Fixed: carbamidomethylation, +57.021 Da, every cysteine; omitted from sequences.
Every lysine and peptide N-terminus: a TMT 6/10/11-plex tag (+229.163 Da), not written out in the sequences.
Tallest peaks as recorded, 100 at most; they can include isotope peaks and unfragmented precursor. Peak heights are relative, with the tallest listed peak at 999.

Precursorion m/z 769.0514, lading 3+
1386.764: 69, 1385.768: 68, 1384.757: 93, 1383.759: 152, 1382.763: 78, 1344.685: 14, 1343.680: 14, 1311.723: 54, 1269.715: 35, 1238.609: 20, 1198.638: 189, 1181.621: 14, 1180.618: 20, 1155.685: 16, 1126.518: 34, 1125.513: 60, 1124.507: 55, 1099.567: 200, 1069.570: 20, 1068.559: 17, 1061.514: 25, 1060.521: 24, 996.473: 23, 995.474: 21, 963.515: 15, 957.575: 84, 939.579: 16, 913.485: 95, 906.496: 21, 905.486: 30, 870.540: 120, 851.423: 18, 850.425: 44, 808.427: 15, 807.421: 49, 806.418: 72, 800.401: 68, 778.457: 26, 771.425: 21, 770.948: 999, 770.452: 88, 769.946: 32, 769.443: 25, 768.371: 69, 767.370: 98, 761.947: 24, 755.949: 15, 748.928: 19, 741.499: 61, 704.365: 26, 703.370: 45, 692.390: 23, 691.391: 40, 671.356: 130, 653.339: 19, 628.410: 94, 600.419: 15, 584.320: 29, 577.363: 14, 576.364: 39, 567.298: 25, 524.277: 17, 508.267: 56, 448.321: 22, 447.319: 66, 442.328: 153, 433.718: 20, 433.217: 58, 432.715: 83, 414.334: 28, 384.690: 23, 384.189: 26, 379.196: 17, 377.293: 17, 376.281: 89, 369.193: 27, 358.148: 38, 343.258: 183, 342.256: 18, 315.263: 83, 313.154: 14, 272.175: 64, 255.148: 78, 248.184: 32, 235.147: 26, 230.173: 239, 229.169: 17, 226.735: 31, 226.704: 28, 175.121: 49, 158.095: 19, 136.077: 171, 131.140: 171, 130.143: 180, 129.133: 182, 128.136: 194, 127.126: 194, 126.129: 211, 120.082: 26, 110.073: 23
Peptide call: FM(ox)QDPMEIYVDDEAK - 90%
Modifications: oxidation on M2; Formula: C96[13C]8H159N19[15N]2O33S2; Monoisotopic mass: 2304.1060 Da; Mass error: +11.4 ppm; Explained intensity: 37%; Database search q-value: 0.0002; Neutral mass: 2304.132 Da
Explained peaks: 376.28 [y1] | 447.32 [y2] | 576.36 [y3] | 691.39 [y4] | 806.42 [y5] | 905.49 [y6] | 1068.56 [y7] | 524.28 [b2] | 767.37 [b4] | 995.47 [b6] | 1124.51 [b7] | 703.37 [b4-CH4SO] | 1060.52 [b7-CH4SO] | 120.08 [imm. F] | 136.08 [imm. Y] | 230.17 [tag ion] | 126.13 [reporter ion] | 127.13 [reporter ion] | 128.14 [reporter ion] | 129.13 [reporter ion] | 130.14 [reporter ion] | 131.14 [reporter ion] | 448.32 [y2 13C] | 577.36 [y3 13C] | 692.39 [y4 13C] | 704.37 [b4-CH4SO 13C] | 768.37 [b4 13C] | 807.42 [y5 13C] | 808.43 [y5 13C2] | 906.50 [y6 13C] | 996.47 [b6 13C] | 1061.51 [b7-CH4SO 13C] | 1069.57 [y7 13C] | 1125.51 [b7 13C] | 1126.52 [b7 13C2]

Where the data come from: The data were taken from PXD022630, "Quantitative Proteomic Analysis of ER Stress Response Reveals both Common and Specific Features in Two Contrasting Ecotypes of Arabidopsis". The sample was prepared from Arabidopsis thaliana. Sample details: material: whole seedlings. Cleavage enzyme: trypsin. These are HCD spectra acquired on Q Exactive.